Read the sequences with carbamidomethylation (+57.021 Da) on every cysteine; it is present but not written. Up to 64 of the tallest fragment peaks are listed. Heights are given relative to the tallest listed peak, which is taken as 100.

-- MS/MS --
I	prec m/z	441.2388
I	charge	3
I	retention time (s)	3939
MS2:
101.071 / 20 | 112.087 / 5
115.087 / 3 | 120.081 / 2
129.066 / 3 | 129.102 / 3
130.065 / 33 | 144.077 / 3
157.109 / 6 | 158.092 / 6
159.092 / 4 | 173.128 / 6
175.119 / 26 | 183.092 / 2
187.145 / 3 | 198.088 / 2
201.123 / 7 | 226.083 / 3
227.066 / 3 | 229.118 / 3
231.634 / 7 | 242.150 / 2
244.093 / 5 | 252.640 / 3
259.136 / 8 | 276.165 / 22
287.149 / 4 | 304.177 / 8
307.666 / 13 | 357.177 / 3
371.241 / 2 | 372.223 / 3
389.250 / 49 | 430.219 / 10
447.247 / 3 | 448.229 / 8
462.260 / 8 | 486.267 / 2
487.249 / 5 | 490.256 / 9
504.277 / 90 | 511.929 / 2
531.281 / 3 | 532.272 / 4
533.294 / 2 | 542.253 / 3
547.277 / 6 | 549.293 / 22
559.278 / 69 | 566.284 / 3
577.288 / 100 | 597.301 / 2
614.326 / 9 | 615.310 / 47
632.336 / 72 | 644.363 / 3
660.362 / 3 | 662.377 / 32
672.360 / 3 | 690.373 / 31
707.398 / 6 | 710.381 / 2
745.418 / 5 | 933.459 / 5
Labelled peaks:
- imm. Q, 101.071
- imm. R-NH3, 112.087
- imm. F, 120.081
- b2-NH3++, 144.077
- y1-H2O, 157.109
- y1-NH3, 158.092
- imm. W, 159.092
- int(SL-CO), 173.128
- y1, 175.119
- int(SL), 201.123
- int(DL), 229.118
- int(LQ), 242.150
- int(QD), 244.093
- y4++, 252.640
- y2, 276.165
- b2-NH3, 287.149
- b2, 304.177
- y5-H2O++, 307.666
- int(LQD), 357.177
- y3-H2O, 371.241
- y3-NH3, 372.223
- y3, 389.250
- a3, 462.260
- y4-H2O, 486.267
- y4-NH3, 487.249
- b3, 490.256
- y4, 504.277
- a4, 549.293
- b4-H2O, 559.278
- b4, 577.288
- y5-H2O, 614.326
- y5-NH3, 615.310
- y5, 632.336
- a5, 662.377
- b5-H2O, 672.360
- b5, 690.373
- y6, 745.418
- b7, 933.459
Top candidate: RFWSLQDLTR 0.99
Modified residues: none | Elemental formula: C60H92N18O16 | Monoisotopic mass: 1320.6939 Da | Protein's organism: Homo sapiens

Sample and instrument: The material is from Homo sapiens. Conditions of this sample: strain: U2OS; treatment: hydroxyurea; time: 24 h; extract: His10-SUMO-2 conjugate purification (denaturing). Enzyme used for proteolysis: trypsin. Fragmentation | HCD.